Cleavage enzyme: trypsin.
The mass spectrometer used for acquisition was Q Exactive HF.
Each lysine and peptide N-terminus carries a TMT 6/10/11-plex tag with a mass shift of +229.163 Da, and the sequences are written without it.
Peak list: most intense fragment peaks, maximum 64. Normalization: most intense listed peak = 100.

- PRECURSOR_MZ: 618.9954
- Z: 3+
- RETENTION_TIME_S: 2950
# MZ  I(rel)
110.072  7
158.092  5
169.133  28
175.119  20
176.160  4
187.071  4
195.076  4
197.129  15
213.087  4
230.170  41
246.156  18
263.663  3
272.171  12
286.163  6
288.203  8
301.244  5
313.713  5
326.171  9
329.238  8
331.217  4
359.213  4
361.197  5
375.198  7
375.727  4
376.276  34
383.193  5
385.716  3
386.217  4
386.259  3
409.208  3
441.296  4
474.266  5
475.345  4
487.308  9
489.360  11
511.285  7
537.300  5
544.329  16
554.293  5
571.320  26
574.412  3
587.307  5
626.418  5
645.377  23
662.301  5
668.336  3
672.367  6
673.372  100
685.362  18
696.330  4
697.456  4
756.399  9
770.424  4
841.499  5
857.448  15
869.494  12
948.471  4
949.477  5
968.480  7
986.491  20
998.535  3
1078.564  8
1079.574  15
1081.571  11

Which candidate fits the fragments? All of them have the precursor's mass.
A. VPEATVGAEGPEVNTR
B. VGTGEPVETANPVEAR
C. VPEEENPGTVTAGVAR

VGTGEPVETANPVEAR (B). The b and y ions that match come to 2 for A, 18 for B and 4 for C.

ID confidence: 99%
Annotation: 158.09 is y1-NH3; 169.13 is int(PV-CO); 175.12 is y1; 187.07 is int(GE); 197.13 is int(PV); 230.17 is cleaved tag; 246.16 is y2; 286.16 is y5++; 301.24 is a1; 326.17 is int(EPV); 329.24 is b1; 375.20 is y3; 383.19 is int(GEPV); 386.26 is b2; 474.27 is y4; 487.31 is b3; 544.33 is b4; 554.29 is y5-NH3; 571.32 is y5; 645.38 is a5; 668.34 is y6-NH3; 673.37 is b5; 685.36 is y6; 756.40 is y7; 770.42 is b6; 841.50 is a7; 857.45 is y8; 869.49 is b7; 968.48 is y9-H2O; 986.49 is y9; 998.54 is b8; 1081.57 is b9-H2O